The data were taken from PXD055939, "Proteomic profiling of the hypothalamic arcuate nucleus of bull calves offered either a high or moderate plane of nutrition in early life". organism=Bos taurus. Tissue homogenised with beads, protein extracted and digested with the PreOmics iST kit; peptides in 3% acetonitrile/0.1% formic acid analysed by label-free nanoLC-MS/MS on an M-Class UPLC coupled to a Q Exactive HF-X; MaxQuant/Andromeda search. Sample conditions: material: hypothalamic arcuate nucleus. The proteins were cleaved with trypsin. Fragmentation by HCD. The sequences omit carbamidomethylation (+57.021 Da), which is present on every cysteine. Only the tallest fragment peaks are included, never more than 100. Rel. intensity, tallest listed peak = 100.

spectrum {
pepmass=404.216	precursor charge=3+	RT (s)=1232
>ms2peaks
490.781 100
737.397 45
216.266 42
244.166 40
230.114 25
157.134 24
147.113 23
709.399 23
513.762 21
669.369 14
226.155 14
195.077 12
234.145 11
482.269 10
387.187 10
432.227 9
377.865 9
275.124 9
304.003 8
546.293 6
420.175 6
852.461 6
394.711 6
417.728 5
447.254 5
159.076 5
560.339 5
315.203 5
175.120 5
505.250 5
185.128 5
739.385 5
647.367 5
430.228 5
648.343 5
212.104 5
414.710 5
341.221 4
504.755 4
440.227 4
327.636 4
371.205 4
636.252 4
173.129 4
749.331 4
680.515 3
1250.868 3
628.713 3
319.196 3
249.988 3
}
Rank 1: ALYGHGQLSHK (prob. 0.98)
Formula: C54H83N17O15; Bond coverage: 5 of 10; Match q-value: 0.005; Source protein: Protachykinin-1 (TAC1, P01289); Taxon: Bos taurus; Residues the ladder does not order: A1-L2, G4-H5, G6-L8, S9-H10
Fragment annotation:
147.113 → y(1)
157.134 → a(2)
185.128 → b(2)
371.205 → y(3)
394.711 → y(7)-H2O++
432.227 → y(8)++
504.755 → y(9)-H2O++
505.250 → y(9)-NH3++
513.762 → y(9)++
669.369 → y(6)